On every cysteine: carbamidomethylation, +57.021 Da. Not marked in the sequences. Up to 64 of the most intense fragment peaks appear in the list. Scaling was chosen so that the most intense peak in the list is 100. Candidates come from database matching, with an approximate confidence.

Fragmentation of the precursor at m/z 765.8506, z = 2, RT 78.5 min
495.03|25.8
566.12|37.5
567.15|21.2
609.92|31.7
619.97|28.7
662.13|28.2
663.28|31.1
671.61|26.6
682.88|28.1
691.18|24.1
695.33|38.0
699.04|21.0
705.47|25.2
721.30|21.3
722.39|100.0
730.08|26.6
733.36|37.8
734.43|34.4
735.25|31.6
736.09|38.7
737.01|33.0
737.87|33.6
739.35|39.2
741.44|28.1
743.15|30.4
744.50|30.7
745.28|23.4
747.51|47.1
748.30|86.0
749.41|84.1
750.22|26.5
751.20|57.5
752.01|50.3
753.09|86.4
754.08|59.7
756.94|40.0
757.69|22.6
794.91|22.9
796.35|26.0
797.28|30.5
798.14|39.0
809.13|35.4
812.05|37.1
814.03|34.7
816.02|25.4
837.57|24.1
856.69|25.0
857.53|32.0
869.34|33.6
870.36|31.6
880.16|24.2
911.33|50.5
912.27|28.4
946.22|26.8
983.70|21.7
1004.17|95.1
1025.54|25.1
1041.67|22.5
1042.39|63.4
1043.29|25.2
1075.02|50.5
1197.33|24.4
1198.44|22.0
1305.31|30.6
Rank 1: ILDFMDWGDYGAK, probability 0.90
Modified residues: none
Elemental formula: C71H99N15O21S
Observed mass: 1529.687 Da
Marked peaks:
  1042.39 y9
  911.33 y8
  756.94 precursor-18^2
  912.27 y8 isotope
  796.35 y7
  1043.29 y9 isotope

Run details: Proteins were digested with trypsin. Fragmentation by CID. Low-resolution MS/MS; allow 0.5 m/z on fragment masses.